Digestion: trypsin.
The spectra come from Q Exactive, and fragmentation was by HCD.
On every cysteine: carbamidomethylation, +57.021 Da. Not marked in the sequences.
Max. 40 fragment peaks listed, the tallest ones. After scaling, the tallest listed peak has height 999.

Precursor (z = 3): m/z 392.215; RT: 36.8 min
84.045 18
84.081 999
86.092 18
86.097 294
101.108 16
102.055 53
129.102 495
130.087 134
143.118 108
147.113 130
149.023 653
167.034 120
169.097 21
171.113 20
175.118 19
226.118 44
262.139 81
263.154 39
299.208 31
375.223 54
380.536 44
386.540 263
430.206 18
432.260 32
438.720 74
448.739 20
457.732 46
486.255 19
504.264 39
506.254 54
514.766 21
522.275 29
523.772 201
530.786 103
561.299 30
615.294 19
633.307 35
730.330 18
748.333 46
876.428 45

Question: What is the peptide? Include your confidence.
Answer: {"KGIKDEELDK": "99%"}

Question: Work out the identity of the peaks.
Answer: 84.081 (immonium K-NH3); 129.102 (y1-H2O); 86.097 (immonium L/I); 386.540 (precursor-NH3^3); 523.772 (y9^2); 130.087 (y1-NH3); 147.113 (y1); 262.139 (y2); 438.720 (y7^2); 375.223 (y3); 506.254 (b9-NH3^2); 102.055 (immonium E); 748.333 (y6); 876.428 (y7); 263.154 (b5-NH3^2); 504.264 (y4); 633.307 (y5); 299.208 (b3); 514.766 (b9^2); 169.097 (b2-NH3); 448.739 (b8-NH3^2); 486.255 (y4-H2O); 615.294 (y5-H2O); 430.206 (y7-NH3^2); 84.045 (immonium E-H2O); 730.330 (y6-H2O); 101.108 (a1)

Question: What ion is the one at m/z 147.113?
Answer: mz=147.113; ion=y1; description=the last residue (K), charge 1+